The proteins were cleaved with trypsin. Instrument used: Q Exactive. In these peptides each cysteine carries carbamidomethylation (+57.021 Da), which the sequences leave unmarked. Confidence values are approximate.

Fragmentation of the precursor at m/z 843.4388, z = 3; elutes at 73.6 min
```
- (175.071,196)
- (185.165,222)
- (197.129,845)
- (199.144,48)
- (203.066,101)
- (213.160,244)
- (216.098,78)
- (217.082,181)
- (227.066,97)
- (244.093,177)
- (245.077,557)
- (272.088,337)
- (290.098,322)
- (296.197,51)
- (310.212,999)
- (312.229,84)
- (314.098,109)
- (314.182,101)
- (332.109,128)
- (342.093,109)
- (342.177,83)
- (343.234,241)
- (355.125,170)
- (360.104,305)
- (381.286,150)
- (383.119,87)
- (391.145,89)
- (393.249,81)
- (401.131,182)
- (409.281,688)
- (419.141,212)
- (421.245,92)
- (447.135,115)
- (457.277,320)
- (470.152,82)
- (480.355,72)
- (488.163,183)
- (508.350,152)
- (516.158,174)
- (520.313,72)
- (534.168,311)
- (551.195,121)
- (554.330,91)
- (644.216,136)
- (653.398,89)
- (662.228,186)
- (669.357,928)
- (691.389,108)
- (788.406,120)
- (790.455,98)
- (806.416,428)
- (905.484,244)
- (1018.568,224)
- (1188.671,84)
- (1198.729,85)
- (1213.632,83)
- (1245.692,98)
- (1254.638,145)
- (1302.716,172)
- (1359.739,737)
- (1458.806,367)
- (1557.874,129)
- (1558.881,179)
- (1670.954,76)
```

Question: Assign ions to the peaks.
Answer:
  343.234 y3 +PVK
  457.277 y4 +N
  669.357 y6 +PD
  806.416 y7 +H
  905.484 y8 +V
  1018.568 y9 +L
  1188.671 y11 +GI
  1245.692 y12 +G
  1302.716 y13 +G
  1359.739 y14 +G
  1458.806 y15 +V
  1557.874 y16 +V
  1670.954 y17 +I
  175.071 b2 +SS
  290.098 b3 +D
  419.141 b4 +E
  534.168 b5 +D
  662.228 b6 +Q
  788.406 y7-18
  272.088 b3-18
  401.131 b4-18
  516.158 b5-18
  644.216 b6-18
  391.145 a4
  185.165 internal VI-28
  197.129 internal PV
  199.144 internal VV
  203.066 internal SD
  213.160 internal VI
  216.098 internal DQ-28
  217.082 internal DE-28
  227.066 internal DE-18
  244.093 internal DQ
  245.077 internal DE
  310.212 internal PVI
  312.229 internal VIV
  314.098 internal SDE-18
  332.109 internal SDE
  342.093 internal DED-18
  360.104 internal DED
  409.281 internal PVIV
  447.135 internal SDED
  488.163 internal DEDQ
  508.350 internal PVIVV
  1558.881 y16 13C

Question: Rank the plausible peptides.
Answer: SSDEDQPVIVVGGGGILVHPDNPVK
Conf.: almost certain
Next best: nothing close

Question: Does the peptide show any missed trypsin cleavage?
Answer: Zero missed sites.

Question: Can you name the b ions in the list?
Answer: b2, b3, b4, b5 and b6.